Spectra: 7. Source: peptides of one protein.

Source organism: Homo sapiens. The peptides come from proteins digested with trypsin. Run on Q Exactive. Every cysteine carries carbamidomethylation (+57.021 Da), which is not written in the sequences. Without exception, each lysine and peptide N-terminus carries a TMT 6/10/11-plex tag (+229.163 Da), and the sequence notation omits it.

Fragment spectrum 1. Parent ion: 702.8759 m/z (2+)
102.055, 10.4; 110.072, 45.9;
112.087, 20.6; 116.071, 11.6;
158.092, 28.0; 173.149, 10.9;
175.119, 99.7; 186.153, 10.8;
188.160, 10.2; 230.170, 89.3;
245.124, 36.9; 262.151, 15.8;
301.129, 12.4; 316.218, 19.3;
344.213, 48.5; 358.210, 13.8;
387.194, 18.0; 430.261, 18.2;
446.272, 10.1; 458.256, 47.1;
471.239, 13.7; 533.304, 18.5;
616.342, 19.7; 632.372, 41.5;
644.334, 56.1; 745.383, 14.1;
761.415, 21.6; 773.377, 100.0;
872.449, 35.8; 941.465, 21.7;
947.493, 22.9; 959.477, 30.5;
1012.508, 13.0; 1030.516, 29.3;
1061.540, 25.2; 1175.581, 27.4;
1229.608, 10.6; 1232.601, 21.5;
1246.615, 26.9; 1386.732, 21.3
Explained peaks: immonium E 102.055 | immonium R-17 112.087 | y1-17 158.092 | y1 175.119 | intact tag 230.170 | y2-17 245.124 | y2 262.151 | internal NW 301.129 | a1 316.218 | b1 344.213 | y3-17 358.210 | a2 430.261 | y4 446.272 | b2 458.256 | y5 533.304 | a3 616.342 | y6 632.372 | b3 644.334 | a4 745.383 | y7 761.415 | b4 773.377 | b5 872.449 | b6-18 941.465 | y8 947.493 | b6 959.477 | b7-18 1012.508 | b7 1030.516 | y9 1061.540
Best hit: NNWEVSALSR
How sure: very high, 99%

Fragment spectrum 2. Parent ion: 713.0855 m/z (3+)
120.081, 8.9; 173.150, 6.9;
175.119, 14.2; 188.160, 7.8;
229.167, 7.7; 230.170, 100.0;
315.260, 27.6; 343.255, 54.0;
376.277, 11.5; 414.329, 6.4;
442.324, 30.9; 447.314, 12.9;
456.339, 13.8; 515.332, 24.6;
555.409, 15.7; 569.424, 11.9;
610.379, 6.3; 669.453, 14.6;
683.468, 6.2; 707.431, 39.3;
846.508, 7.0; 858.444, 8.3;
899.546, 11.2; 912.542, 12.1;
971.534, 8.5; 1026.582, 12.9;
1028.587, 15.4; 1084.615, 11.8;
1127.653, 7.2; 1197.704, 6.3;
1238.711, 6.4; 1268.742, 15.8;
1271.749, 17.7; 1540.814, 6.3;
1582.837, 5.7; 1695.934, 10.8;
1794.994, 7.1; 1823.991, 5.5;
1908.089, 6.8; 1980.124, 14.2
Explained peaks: immonium F 120.081 | intact tag 230.170 | a1 315.260 | b1 343.255 | y1 376.277 | a2 414.329 | b2 442.324 | y2 447.314 | b3 555.409 | y3 610.379 | b4 669.453 | y4 707.431 | y5-17 846.508 | b6 899.546 | b7 1028.587 | b8 1127.653 | y8 1238.711 | y11 1582.837 | y12 1695.934 | y13 1794.994
Best hit: LVINTEEVFRPYAK
How sure: very high, 99%

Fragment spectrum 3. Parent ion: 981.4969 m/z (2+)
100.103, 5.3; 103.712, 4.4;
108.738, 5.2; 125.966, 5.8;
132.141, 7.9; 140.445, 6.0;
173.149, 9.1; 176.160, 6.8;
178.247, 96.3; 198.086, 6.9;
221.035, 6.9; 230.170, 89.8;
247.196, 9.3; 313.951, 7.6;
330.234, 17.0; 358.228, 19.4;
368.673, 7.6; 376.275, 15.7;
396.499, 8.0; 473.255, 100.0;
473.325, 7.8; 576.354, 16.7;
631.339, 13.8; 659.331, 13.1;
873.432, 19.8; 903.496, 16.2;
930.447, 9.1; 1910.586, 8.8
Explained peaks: intact tag 230.170 | a1 330.234 | b1 358.228 | y1 376.275 | b2 473.255 | y3 576.354 | a3 631.339 | b3 659.331 | b5 873.432 | y6 903.496 | b6 930.447
Best hit: QDWVDGEPTEAEK
How sure: very high, 99%

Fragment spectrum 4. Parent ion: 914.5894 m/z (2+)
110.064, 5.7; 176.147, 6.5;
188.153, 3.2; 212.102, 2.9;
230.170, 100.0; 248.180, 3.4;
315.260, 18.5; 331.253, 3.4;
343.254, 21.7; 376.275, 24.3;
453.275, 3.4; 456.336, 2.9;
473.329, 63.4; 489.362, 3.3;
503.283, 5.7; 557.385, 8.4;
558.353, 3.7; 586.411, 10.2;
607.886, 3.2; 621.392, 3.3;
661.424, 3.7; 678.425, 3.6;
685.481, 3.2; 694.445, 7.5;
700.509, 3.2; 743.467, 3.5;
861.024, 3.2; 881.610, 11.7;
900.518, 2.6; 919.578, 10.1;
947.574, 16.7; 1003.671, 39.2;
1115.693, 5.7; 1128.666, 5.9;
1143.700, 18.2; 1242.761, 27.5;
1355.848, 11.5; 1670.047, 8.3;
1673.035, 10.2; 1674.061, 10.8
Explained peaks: intact tag 230.170 | a1 315.260 | b1 343.254 | y1 376.275 | y2 473.329 | b2 503.283 | y3 586.411 | b8^2 678.425 | y4 685.481 | y9^2 743.467 | y6 881.610 | a4 919.578 | b4 947.574 | a6 1115.693 | b6 1143.700 | b7 1242.761 | b8 1355.848
Best hit: ICSKPVVLPK
How sure: very high, 99%

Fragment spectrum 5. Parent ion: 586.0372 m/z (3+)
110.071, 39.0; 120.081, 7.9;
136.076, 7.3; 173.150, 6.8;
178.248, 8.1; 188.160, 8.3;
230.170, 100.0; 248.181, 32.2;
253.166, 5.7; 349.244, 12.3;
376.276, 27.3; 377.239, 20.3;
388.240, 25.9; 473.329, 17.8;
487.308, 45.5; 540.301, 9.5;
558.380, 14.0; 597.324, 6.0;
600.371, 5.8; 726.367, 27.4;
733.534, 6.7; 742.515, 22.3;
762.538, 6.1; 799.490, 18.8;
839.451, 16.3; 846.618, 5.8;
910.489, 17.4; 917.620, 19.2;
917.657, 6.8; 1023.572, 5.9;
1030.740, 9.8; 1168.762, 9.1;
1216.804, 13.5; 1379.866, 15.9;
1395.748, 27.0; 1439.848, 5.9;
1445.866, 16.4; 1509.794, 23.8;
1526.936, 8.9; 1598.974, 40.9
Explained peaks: immonium F 120.081 | immonium Y 136.076 | intact tag 230.170 | a1 349.244 | y1 376.276 | b1 377.239 | b2 540.301 | b3 597.324 | b4 726.367 | y2 733.534 | b5 839.451 | y3 846.618 | b6 910.489 | y4 917.657 | b7 1023.572 | y5 1030.740 | y7 1216.804 | y8 1379.866
Best hit: FYGELALKK
How sure: very high, 99%

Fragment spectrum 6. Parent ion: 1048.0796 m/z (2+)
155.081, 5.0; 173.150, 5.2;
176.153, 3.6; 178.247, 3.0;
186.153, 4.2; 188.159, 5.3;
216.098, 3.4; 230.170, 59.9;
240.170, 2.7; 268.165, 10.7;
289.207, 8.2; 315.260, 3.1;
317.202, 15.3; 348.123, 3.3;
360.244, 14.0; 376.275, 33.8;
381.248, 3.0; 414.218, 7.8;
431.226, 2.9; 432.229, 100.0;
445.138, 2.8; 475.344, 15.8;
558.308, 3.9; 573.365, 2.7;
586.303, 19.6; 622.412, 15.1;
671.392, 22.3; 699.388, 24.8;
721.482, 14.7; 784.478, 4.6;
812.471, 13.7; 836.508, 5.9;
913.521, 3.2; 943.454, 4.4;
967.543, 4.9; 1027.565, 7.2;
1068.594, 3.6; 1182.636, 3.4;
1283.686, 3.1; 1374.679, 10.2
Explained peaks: internal PG 155.081 | internal TN 216.098 | intact tag 230.170 | internal PGL 268.165 | a1 289.207 | b1 317.202 | internal TMD 348.123 | y1 376.275 | internal PGLL 381.248 | b2-18 414.218 | b2 432.229 | y2 475.344 | a4 558.308 | b4 586.303 | y3 622.412 | a5 671.392 | b5 699.388 | y4 721.482 | a6 784.478 | b6 812.471 | y5 836.508 | b7 913.521 | y6 967.543 | b8 1027.565 | y7 1068.594 | y8 1182.636 | y9 1283.686 | b11 1374.679
Best hit: SDPGLLTNTMDVFVK
How sure: very high, 99%

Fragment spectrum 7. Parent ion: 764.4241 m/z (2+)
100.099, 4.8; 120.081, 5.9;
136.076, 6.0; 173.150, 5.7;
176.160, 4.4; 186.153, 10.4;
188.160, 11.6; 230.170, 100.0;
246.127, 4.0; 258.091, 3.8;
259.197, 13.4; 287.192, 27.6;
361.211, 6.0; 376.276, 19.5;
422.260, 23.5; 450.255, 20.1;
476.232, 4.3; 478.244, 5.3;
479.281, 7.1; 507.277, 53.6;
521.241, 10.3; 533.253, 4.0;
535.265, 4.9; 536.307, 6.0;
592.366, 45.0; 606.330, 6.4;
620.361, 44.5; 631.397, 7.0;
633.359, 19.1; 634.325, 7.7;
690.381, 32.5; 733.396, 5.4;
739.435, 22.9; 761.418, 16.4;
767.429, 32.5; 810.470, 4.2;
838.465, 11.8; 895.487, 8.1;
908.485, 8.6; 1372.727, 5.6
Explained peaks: immonium F 120.081 | immonium Y 136.076 | intact tag 230.170 | internal PC 258.091 | a1 259.197 | b1 287.192 | y1 376.276 | a2 422.260 | b2 450.255 | a3 479.281 | b3 507.277 | y2 536.307 | a4 592.366 | b4 620.361 | y3 633.359 | y4 690.381 | a5 739.435 | y5 761.418 | b5 767.429 | a6 810.470 | b6 838.465 | b7 895.487 | y6 908.485
Best hit: GYGLFAGPCK
How sure: very high, 99%

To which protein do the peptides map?
DNA-dependent protein kinase catalytic subunit (PRKDC, P78527).